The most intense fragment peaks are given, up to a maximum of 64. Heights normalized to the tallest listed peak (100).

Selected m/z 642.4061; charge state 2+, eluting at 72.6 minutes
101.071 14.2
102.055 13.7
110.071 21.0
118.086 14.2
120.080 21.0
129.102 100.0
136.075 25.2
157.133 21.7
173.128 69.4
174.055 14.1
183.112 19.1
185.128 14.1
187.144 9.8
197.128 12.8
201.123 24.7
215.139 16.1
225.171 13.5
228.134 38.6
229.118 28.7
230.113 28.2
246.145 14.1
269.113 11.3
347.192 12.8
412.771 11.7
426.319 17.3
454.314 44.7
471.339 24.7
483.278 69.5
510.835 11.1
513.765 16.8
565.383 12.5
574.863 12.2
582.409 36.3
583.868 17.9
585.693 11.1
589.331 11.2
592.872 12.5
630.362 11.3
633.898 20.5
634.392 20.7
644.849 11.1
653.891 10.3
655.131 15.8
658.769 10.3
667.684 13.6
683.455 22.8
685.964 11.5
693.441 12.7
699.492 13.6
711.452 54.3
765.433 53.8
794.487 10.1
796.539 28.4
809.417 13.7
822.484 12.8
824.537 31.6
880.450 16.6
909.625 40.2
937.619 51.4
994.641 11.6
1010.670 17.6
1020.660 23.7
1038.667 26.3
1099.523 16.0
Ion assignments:
711.452 → b6
937.619 → b8
454.314 → b4
909.625 → a8
228.134 → y2-H2O
582.409 → b5
824.537 → b7
229.118 → y2-NH3
796.539 → a7
1038.667 → b9
1020.660 → b9-H2O
683.455 → a6
633.898 → p-NH3²⁺
583.868 → b10²⁺
1010.670 → a9
426.319 → a4
101.071 → imm. Q
118.086 → y1
246.145 → y2
102.055 → imm. E
347.192 → y3
693.441 → b6-H2O
565.383 → b5-NH3
574.863 → b10-H2O²⁺
412.771 → b7²⁺
510.835 → b9-H2O²⁺
Best match: RIAIKEILTQV (0.99)
Modifications: none; Molecular formula: C58H106N16O16; Monoisotopic mass: 1282.7973 Da; Intensity explained: 43%; Bond coverage: 7 of 10; From protein: Clusterin-associated protein 1 (CLUAP1, Q96AJ1); Protein's organism: Homo sapiens; Neutral mass: 1282.798 Da; Residues the ladder does not order: R1-I4

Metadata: The sample was sourced from Homo sapiens. The sample: run type: fraction series; strain: SK-N-MC expressing HLA-A*02:01; material: cells; health: Ewing sarcoma; treatment: interferon gamma; dose: 100 IU/mL; time: 24 h; extract: HLA class I peptides (bb7.2 immunoprecipitation); fraction: 7. No protease was added before measurement. Acquisition: HCD on Orbitrap Fusion.